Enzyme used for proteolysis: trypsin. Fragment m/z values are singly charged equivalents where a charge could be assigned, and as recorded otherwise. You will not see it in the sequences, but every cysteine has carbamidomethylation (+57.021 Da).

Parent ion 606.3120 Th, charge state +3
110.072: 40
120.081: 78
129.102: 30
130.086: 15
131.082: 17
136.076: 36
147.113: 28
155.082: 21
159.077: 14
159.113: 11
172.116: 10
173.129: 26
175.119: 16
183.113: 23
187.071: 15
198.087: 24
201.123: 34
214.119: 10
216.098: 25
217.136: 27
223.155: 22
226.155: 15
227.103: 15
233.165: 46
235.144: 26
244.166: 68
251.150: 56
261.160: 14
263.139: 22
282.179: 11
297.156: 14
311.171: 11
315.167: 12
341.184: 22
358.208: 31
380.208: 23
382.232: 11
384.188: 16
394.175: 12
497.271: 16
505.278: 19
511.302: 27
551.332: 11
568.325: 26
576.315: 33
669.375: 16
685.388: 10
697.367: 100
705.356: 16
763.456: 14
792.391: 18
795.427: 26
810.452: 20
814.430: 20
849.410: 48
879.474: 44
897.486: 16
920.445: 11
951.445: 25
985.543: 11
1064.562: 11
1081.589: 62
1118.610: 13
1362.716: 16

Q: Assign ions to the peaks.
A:
147.113 → y1 +K
244.166 → y2 +P
358.208 → y3 +N
505.278 → y4 +F
576.315 → y5 +A
705.356 → y6 +E
792.391 → y7 +S
849.410 → y8 +G
920.445 → y9 +A
251.150 → b2 +HL
511.302 → b4 +FI
568.325 → b5 +G
697.367 → b6 +E
810.452 → b7 +L
897.486 → b8 +S
129.102 → y1-H2O
130.086 → y1-NH3
226.155 → y2-H2O
341.184 → y3-NH3
380.208 → b3-H2O
879.474 → b8-H2O
223.155 → a2
669.375 → a6
131.082 → internal SA-CO
159.077 → internal SA
173.129 → internal LS-CO
183.113 → internal LS-H2O
187.071 → internal GE
198.087 → internal SAG-H2O
201.123 → internal LS
216.098 → internal SAG
233.165 → internal LF-CO
261.160 → internal LF
110.072 → imm. H
120.081 → imm. F

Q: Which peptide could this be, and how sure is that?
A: HLFIGELSAGSEAFNPK
Match probability: 0.99
Also possible: none close

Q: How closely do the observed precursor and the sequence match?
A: Calc. m/z 606.3125, error -0.8 ppm.

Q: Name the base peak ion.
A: m/z 697.367 is b6: the first 6 residues (HLFIGE), charge 1+.

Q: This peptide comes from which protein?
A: alpha-1,2-Mannosidase (LOC118263656, A0A9R0E6P9, Spodoptera frugiperda), residues 429 to 445 (shared; other genes: 1).